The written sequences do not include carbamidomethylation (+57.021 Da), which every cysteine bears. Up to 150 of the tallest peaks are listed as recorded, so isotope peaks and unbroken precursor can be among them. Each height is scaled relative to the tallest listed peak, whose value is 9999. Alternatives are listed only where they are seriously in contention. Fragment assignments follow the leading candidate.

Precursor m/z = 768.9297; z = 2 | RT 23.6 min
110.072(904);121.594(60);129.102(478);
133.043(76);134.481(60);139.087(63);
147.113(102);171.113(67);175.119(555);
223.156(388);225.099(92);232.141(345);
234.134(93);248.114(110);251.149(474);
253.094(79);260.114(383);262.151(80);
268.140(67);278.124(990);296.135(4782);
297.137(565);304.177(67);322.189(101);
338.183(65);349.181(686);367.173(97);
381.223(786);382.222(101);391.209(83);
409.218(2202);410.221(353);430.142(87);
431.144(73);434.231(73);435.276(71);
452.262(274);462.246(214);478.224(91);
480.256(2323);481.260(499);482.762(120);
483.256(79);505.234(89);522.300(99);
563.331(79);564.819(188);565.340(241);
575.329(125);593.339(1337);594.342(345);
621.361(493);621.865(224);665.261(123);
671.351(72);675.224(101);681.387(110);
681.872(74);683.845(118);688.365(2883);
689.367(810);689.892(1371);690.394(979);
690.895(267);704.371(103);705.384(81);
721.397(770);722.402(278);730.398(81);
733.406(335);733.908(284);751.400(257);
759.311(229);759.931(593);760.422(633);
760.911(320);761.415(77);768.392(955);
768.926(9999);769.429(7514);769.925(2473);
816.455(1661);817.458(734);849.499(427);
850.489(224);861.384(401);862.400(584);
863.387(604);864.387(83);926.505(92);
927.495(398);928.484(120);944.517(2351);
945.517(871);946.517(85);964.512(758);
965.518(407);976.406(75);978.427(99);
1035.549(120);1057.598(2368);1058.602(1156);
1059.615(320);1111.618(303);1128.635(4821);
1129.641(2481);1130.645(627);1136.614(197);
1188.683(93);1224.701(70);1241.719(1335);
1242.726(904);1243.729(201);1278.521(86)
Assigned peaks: 110.072 -> imm(H), 175.119 -> y1+, 223.156 -> internal HI-CO, 225.099 -> internal SH, 251.149 -> internal HI, 262.151 -> y2+, 268.140 -> a3+, 278.124 -> b3-H2O+, 296.135 -> b3+, 297.137 -> b3+ isotope, 322.189 -> internal HIA, 338.183 -> internal SHI, 349.181 -> y3+, 381.223 -> a4+, 391.209 -> b4-H2O+, 409.218 -> b4+, 410.221 -> b4+ isotope, 452.262 -> a5+, 462.246 -> b5-H2O+, 478.224 -> y4+, 480.256 -> b5+, 481.260 -> b5+ isotope, 564.819 -> y10++, 575.329 -> b6-H2O+, 593.339 -> b6+, 594.342 -> b6+ isotope, 621.361 -> y11++, 621.865 -> y11++ isotope, 681.872 -> b13++, 688.365 -> y6+, 689.367 -> y6+ isotope, 689.892 -> y12++, 690.394 -> y12++ isotope, 690.895 -> y12++ 2nd isotope, 704.371 -> b7-NH3+, 721.397 -> b7+, 722.402 -> b7+ isotope, 733.406 -> y13++, 733.908 -> y13++ isotope, 768.926 -> prec++, 769.429 -> prec++ isotope, 769.925 -> prec++ 2nd isotope, 816.455 -> y7+, 817.458 -> y7+ isotope, 849.499 -> b8+, 926.505 -> y8-H2O+, 927.495 -> y8-NH3+, 944.517 -> y8+, 945.517 -> y8+ isotope, 946.517 -> y8+ 2nd isotope, 1057.598 -> y9+, 1058.602 -> y9+ isotope, 1111.618 -> y10-NH3+, 1128.635 -> y10+, 1129.641 -> y10+ isotope, 1130.645 -> y10+ 2nd isotope, 1224.701 -> y11-NH3+, 1241.719 -> y11+, 1242.726 -> y11+ isotope, 1243.729 -> y11+ 2nd isotope
ID: ASHIALQKPLESSR
Chance of being right: 0.99
PTMs: none
Error: +1.9 ppm
Explained intensity: 86%
Backbone bonds with an ion: 12 of 13
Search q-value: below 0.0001
Observed mass: 1535.845 Da
Order not fixed by the main ion series: P9-L10

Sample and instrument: Sample organism: Nasonia vitripennis. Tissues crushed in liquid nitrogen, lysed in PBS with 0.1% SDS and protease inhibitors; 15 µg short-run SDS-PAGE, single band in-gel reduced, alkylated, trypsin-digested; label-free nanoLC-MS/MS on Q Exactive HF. Peptides were produced with trypsin as the protease. Run on Q Exactive HF.